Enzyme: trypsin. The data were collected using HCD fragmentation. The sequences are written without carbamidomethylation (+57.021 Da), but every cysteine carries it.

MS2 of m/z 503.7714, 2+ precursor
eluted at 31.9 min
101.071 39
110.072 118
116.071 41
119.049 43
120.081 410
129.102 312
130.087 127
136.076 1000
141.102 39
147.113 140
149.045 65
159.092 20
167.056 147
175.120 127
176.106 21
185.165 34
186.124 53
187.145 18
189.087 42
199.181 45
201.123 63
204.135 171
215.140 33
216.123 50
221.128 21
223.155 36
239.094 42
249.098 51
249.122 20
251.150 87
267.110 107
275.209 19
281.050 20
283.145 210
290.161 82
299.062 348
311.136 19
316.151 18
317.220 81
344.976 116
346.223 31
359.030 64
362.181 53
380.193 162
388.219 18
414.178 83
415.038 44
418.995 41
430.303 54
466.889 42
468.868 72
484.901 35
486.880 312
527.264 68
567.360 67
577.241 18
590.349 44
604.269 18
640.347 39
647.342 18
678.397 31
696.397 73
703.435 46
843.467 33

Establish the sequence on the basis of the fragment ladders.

A neutral mass of 1005.528 Da follows from the precursor at m/z 503.7714 with charge 2+.

The y ions, taken from the C-terminus, build up from water plus a proton (19.018):
y1 147.113: +128.095 = K
y2 204.135: +57.022 = G
y3 317.220: +113.085 = L/I
y4 430.303: +113.083 = L/I
y5 567.360: +137.057 = H
y6 696.397: +129.037 = perhaps E
y7 843.467: +147.070 = F
From the last y ion up to MH+: 163.07 = Y

b-ion series, N-terminus onward, starting at 1.007 (a proton):
b2 311.136: +310.129 = possibly F + Y (order not shown)
b4 577.241: +266.105 = possibly E + H (order not shown)

What the steps support is YF{129.037}HLLGK; they leave the rest open. Any L could be I.

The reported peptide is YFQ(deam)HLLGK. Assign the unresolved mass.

129.037 Da is Q(deam), whose residues add up to 129.043.
Peptide mass: 1005.528 Da (calculated).

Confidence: near certain
Fragment matches: y1 = 147.113, y2 = 204.135, y3 = 317.220, y4 = 430.303, y5 = 567.360, y6 = 696.397, y7 = 843.467, b2 = 311.136, b4 = 577.241, y1-H2O = 129.102, y1-NH3 = 130.087, y2-H2O = 186.124, a2 = 283.145, internal-HL-CO = 223.155, internal-HL = 251.150, internal-Q(deam)H = 267.110, internal-Q(deam)HL = 380.193, internal-FQ(deam)H = 414.178, internal-FQ(deam)HL = 527.264, Imm-H = 110.072, Imm-F = 120.081, Imm-Y = 136.076